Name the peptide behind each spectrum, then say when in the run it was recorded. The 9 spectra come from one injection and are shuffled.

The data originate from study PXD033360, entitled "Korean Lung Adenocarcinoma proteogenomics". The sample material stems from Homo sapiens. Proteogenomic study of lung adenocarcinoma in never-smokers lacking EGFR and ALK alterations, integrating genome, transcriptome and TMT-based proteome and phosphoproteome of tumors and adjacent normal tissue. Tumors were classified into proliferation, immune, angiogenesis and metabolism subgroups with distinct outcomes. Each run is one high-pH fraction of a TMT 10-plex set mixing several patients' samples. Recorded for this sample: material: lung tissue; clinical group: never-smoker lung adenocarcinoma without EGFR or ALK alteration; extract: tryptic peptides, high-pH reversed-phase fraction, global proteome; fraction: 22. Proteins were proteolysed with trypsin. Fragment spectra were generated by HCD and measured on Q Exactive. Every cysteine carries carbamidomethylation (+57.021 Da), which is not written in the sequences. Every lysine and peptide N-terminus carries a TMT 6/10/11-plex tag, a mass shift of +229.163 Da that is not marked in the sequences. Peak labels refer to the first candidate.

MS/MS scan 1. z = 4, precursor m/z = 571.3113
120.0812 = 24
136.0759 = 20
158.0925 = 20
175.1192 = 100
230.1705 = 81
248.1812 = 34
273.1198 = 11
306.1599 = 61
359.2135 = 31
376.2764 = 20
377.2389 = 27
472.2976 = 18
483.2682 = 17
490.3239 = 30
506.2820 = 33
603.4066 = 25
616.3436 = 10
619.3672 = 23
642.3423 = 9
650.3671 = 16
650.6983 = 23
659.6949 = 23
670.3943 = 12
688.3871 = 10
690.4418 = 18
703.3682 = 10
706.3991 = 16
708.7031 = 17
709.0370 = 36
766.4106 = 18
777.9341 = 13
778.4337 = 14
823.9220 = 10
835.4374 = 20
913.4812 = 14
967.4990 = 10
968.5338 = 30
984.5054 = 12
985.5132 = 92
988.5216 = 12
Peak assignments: 175.1192: y1 +R, 306.1599: y2 +M, 483.2682: y9^3, 359.2135: b1 +E, 506.2820: b2 +F, 619.3672: b3 +L, 706.3991: b4 +S, 835.4374: b5 +E, 659.6949: b12^3, 158.0925: y1-17, 823.9220: y11-17^2, 688.3871: b4-18, 120.0812: imm. F, 230.1705: intact tag
Interpretation: EFLSELQRKEEEMR
Est. probability: 0.99
tR = 150.6 min

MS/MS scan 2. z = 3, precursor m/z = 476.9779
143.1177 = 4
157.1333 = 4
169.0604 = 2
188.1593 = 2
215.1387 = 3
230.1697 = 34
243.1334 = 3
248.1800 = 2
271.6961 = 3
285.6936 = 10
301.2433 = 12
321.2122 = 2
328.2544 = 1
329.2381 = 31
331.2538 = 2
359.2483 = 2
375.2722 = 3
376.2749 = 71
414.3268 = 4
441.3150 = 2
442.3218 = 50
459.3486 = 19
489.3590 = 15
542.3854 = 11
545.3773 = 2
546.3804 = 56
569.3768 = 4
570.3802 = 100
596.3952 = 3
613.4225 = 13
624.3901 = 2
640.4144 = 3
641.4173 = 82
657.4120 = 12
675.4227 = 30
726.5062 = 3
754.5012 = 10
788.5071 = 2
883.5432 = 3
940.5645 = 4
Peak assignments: 376.2749: y1 +K, 489.3590: y2 +L, 546.3804: y3 +G, 675.4227: y4 +E, 788.5071: y5 +L, 329.2381: b1 +V, 442.3218: b2 +L, 570.3802: b3 +Q, 641.4173: b4 +A, 754.5012: b5 +L, 883.5432: b6 +E, 940.5645: b7 +G, 359.2483: y1-17, 657.4120: y4-18, 624.3901: b4-17, 301.2433: a1, 414.3268: a2, 542.3854: a3, 613.4225: a4, 726.5062: a5, 215.1387: LE-28 internal, 243.1334: LE internal, 230.1697: intact tag
Interpretation: VLQALEGLK
Est. probability: 0.99
tR = 166.9 min

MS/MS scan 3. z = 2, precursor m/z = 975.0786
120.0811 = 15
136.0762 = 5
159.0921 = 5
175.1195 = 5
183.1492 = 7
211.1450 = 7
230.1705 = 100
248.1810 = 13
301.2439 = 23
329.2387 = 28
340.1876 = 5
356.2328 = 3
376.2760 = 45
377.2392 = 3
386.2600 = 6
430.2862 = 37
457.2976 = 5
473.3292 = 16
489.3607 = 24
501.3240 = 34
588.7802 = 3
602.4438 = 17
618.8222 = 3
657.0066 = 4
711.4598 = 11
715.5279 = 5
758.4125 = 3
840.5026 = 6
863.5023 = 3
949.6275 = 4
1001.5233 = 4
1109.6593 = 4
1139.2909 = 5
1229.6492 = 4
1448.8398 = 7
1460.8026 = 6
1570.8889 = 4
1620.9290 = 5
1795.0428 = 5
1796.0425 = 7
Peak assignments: 376.2760: y1 +K, 489.3607: y2 +L, 602.4438: y3 +L, 715.5279: y4 +L, 949.6275: y6 +SF, 1109.6593: y7 +C, 1448.8398: y10 +PLE, 1620.9290: y12 +TA, 329.2387: b1 +V, 430.2862: b2 +T, 501.3240: b3 +A, 711.4598: b5 +PL, 840.5026: b6 +E, 1460.8026: b11, 301.2439: a1, 473.3292: a3, 183.1492: PL-28 internal, 211.1450: PL internal, 340.1876: PLE internal, 120.0811: imm. F, 230.1705: intact tag
Interpretation: VTAPLECSFLLLK
Est. probability: 0.99
tR = 175.1 min

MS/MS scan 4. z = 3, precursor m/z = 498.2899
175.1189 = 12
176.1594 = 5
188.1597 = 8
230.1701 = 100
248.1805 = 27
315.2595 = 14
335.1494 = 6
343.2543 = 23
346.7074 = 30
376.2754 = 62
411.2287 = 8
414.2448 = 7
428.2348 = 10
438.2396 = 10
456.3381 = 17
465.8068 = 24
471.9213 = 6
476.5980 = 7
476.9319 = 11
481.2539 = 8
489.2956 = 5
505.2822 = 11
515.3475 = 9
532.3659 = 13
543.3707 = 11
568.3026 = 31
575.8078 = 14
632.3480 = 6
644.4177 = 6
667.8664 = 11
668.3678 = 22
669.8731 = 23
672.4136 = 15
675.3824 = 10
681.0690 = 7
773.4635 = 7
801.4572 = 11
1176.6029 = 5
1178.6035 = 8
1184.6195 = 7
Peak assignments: 376.2754: y1 +K, 346.7074: y3^2 +CR, 411.2287: y4^2 +E, 575.8078: y7^2 +ISE, 343.2543: b1 +I, 456.3381: b2 +I, 543.3707: b3 +S, 672.4136: b4 +E, 801.4572: b5 +E, 515.3475: y2-17, 675.3824: y3-17, 315.2595: a1, 644.4177: a4, 773.4635: a5, 230.1701: intact tag
Interpretation: IISEECRK
Est. probability: 0.99
tR = 99.1 min

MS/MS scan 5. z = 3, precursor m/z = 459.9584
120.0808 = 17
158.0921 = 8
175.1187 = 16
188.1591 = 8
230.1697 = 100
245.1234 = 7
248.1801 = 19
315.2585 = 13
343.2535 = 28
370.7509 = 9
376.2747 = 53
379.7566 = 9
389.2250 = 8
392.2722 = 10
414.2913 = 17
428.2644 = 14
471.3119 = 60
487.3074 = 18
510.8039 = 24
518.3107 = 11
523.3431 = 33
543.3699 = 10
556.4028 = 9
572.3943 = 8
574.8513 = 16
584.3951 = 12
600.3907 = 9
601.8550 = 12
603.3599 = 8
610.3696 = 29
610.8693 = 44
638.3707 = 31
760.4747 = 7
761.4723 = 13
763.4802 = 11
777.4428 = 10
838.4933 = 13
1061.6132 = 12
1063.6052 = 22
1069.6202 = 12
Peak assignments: 376.2747: y1 +K, 523.3431: y2 +F, 638.3707: y3 +D, 518.3107: y7^2, 343.2535: b1 +L, 414.2913: b2 +A, 471.3119: b3 +G, 584.3951: b4 +I, 370.7509: b5^2 +R, 428.2644: b6^2 +D, 777.4428: y4-17, 389.2250: y4-17^2, 838.4933: b6-17, 315.2585: a1, 556.4028: a4, 120.0808: imm. F, 230.1697: intact tag
Interpretation: LAGIRDFK
Est. probability: 0.99
tR = 130.2 min

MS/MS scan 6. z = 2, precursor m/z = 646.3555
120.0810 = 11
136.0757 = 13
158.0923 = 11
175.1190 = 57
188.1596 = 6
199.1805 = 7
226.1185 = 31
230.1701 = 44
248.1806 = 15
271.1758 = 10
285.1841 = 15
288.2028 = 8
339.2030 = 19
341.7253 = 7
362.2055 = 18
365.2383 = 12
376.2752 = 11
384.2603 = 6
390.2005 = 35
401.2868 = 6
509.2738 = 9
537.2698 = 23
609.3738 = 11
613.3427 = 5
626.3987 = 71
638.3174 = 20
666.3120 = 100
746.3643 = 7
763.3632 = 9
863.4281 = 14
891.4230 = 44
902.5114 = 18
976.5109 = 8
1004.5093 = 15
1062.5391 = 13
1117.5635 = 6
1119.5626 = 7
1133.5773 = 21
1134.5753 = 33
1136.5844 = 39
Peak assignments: 175.1190: y1 +R, 288.2028: y2 +L, 401.2868: y3 +L, 626.3987: y5 +PQ, 902.5114: y7 +FE, 390.2005: b1 +C, 537.2698: b2 +F, 666.3120: b3 +E, 763.3632: b4 +P, 891.4230: b5 +Q, 1004.5093: b6 +L, 158.0923: y1-17, 271.1758: y2-17, 384.2603: y3-17, 609.3738: y5-17, 362.2055: a1, 509.2738: a2, 638.3174: a3, 863.4281: a5, 976.5109: a6, 226.1185: PQ internal, 339.2030: PQL internal, 120.0810: imm. F, 230.1701: intact tag
Interpretation: CFEPQLLR
Est. probability: 0.99
tR = 144.1 min

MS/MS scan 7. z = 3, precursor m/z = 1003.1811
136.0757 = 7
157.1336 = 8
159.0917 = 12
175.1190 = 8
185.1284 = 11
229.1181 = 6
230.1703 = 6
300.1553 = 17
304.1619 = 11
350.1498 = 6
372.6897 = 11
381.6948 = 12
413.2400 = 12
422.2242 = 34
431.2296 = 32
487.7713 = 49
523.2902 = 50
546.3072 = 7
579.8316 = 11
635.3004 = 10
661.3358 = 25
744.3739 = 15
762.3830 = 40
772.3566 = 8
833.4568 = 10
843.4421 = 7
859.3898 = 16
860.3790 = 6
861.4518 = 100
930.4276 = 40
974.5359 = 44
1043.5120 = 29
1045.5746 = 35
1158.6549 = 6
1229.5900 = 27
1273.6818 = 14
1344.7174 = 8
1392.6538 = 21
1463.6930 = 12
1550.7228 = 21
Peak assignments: 175.1190: y1 +R, 304.1619: y2 +E, 635.3004: y5 +TTE, 772.3566: y6 +H, 859.3898: y7 +S, 930.4276: y8 +A, 1043.5120: y9 +I, 1229.5900: y10 +W, 1392.6538: y11 +Y, 1463.6930: y12 +A, 1550.7228: y13 +S, 546.3072: b3 +STQ, 661.3358: b4 +D, 762.3830: b5 +T, 861.4518: b6 +V, 974.5359: b7 +I, 1045.5746: b8 +A, 1158.6549: b9 +L, 1273.6818: b10 +D, 1344.7174: b11 +A, 744.3739: b5-18, 843.4421: b6-18, 833.4568: a6, 157.1336: IA-28 internal, 185.1284: IA internal, 229.1181: LD internal, 300.1553: ALD internal, 350.1498: YW internal, 413.2400: IALD internal, 136.0757: imm. Y, 159.0917: imm. W, 230.1703: intact tag
Interpretation: STQDTVIALDALSAYWIASHTTEER
Est. probability: 0.99
tR = 177.5 min

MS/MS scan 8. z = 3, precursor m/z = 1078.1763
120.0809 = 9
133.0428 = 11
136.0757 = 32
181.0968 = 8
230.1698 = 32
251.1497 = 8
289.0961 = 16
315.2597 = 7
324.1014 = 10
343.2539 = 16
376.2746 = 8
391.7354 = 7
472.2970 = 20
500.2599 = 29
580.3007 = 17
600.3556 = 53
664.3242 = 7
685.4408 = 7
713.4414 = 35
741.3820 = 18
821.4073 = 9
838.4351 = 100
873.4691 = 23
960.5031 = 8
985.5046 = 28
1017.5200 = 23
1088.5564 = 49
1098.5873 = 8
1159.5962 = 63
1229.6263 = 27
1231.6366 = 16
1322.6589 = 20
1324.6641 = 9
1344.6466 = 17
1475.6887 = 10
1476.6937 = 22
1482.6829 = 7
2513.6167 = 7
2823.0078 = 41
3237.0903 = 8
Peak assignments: 741.3820: y6, 838.4351: y7 +P, 985.5046: y8 +F, 1098.5873: y9 +L, 1229.6263: y10 +M, 1344.6466: y11 +D, 1475.6887: y12 +M, 343.2539: b1 +I, 472.2970: b2 +E, 600.3556: b3 +Q, 713.4414: b4 +L, 873.4691: b5 +C, 960.5031: b6 +S, 1017.5200: b7 +G, 1088.5564: b8 +A, 1159.5962: b9 +A, 1322.6589: b10 +Y, 1482.6829: b11 +C, 821.4073: y7-17, 664.3242: y11-17^2, 315.2597: a1, 685.4408: a4, 251.1497: HL internal, 289.0961: CQ internal, 324.1014: YC internal, 120.0809: imm. F, 133.0428: imm. C(cam), 136.0757: imm. Y, 230.1698: intact tag
Interpretation: IEQLCSGAAYCQFMDMLFPGCVHLR
Est. probability: 0.99
tR = 179.7 min

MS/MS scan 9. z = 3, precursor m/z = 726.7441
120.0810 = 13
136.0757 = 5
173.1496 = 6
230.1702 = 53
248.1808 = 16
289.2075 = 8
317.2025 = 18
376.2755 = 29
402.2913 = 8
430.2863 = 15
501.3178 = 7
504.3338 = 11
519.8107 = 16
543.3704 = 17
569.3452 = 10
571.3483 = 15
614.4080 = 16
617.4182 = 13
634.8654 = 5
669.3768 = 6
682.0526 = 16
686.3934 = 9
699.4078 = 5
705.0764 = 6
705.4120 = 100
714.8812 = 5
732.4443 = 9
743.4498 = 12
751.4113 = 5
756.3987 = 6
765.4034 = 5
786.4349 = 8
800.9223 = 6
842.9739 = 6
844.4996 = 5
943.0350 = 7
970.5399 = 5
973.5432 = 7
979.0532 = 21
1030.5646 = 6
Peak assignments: 376.2755: y1 +K, 504.3338: y2 +Q, 617.4182: y3 +L, 732.4443: y4 +D, 501.3178: y6^2 +LR, 317.2025: b1 +S, 430.2863: b2 +I, 543.3704: b3 +L, 614.4080: b4 +A, 743.4498: b5 +E, 844.4996: b6 +T, 973.5432: b7 +E, 1030.5646: b8 +G, 289.2075: a1, 402.2913: a2, 705.4120: precursor-64^3, 230.1702: intact tag
Interpretation: SILAETEGM(ox)LRDLQK
Est. probability: 0.99
tR = 155.2 min